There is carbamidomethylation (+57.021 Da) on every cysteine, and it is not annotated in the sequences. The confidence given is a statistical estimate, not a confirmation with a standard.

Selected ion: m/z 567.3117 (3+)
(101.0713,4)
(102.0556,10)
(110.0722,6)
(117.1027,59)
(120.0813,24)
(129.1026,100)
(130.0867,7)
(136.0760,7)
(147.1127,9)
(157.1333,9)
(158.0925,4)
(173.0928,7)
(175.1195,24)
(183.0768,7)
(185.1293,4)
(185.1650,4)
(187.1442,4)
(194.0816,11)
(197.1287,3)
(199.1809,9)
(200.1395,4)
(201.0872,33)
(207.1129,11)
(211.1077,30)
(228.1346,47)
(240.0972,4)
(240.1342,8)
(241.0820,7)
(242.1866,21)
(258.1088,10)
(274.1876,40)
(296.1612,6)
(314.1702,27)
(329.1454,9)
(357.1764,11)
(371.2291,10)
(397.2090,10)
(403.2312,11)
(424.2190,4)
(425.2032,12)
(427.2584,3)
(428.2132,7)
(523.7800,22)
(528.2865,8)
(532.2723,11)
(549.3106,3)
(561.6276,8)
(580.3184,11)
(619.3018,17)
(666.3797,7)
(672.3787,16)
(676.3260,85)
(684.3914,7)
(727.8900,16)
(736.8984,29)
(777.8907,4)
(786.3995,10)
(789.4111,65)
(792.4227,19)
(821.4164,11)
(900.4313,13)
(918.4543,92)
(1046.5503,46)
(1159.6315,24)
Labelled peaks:
  101.0713 Q immonium
  102.0556 E immonium
  157.1333 internal AI-28
  158.0925 y1-17
  173.0928 internal EA-28
  175.1195 y1
  183.0768 internal EA-18
  185.1293 internal AI
  200.1395 a2
  201.0872 internal EA
  211.1077 b2-17
  228.1346 b2
  240.0972 internal QE-18
  242.1866 internal LK
  258.1088 internal QE
  274.1876 y2
  296.1612 internal EAI-18
  314.1702 internal EAI
  329.1454 internal QEA
  357.1764 b3
  371.2291 internal LKE
  403.2312 y3
  427.2584 internal EAIL
  428.2132 b4
  523.7800 y9^2
  532.2723 y4
  580.3184 y10^2
  619.3018 y5
  672.3787 y12^2
  676.3260 y6
  727.8900 y13-18^2
  736.8984 y13^2
  789.4111 y7
  792.4227 y14-17^2
  900.4313 y8-18
  918.4543 y8
  1046.5503 y9
  1159.6315 y10
Top hit: VQEAILKELGSEEVR (very strong, 99%)
Elemental formula: C73H126N20O26; Theoretical neutral mass: 1698.9152 Da; Error: -1.1 ppm; Explained intensity: 70%; Stretches of unproven order: V1-Q2

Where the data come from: The sample under study is from Homo sapiens. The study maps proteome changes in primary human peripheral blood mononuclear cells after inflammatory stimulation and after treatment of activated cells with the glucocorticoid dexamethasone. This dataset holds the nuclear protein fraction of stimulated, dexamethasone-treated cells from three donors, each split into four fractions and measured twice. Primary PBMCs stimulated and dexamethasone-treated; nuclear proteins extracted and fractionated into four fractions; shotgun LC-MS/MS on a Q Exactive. Sample conditions: material: peripheral blood mononuclear cells; treatment: inflammatory stimulation plus dexamethasone; extract: nuclear proteins; method: Q Exactive LC-MS/MS. Digestion enzyme: trypsin. Ions fragmented via HCD.